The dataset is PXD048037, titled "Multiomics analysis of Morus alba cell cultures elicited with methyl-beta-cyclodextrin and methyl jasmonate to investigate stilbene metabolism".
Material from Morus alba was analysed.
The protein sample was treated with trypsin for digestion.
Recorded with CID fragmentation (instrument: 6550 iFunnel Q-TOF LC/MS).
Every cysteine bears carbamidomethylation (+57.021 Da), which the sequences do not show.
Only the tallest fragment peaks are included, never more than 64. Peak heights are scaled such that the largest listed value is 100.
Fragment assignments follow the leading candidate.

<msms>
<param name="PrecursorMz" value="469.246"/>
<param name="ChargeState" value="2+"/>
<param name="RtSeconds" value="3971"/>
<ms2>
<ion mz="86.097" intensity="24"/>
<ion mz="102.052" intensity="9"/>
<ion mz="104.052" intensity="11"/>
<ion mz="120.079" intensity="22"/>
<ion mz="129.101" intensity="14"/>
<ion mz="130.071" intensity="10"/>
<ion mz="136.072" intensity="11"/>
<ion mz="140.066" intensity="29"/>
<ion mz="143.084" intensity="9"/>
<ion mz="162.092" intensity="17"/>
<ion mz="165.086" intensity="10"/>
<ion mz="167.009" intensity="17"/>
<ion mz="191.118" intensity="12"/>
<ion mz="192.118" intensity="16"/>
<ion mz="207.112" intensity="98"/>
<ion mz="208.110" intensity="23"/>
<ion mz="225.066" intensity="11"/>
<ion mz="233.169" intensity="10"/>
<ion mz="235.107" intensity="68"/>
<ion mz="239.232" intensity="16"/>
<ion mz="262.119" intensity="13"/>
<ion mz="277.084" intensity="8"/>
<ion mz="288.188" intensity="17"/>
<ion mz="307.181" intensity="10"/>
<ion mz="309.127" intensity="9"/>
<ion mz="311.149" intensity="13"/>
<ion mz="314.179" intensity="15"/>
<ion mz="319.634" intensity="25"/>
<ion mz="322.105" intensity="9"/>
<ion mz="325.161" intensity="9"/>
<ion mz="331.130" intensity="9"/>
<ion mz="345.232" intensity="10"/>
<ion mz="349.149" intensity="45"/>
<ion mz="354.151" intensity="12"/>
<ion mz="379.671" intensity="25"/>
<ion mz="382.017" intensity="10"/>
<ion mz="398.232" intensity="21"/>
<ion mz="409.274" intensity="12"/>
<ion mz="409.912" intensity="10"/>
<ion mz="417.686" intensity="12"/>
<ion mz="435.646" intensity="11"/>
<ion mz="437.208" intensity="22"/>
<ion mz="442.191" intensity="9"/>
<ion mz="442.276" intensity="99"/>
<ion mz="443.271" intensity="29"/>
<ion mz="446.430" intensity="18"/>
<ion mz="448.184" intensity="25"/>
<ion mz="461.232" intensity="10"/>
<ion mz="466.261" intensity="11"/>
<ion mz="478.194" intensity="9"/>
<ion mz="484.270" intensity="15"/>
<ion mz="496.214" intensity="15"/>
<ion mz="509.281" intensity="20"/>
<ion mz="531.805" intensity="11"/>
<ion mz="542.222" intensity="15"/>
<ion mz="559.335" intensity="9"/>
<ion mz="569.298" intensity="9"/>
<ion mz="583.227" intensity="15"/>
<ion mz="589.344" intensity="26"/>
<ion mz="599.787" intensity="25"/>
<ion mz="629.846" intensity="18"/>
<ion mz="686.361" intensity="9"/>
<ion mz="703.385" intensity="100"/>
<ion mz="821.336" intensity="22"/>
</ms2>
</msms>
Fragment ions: [(86.097, "imm. L/I"), (120.079, "imm. F"), (207.112, "a2"), (235.107, "b2"), (349.149, "b3"), (442.276, "y4"), (496.214, "b4"), (589.344, "y5"), (686.361, "y6-NH3"), (703.385, "y6")]
Likeliest peptide: SFNFPGLR, 75%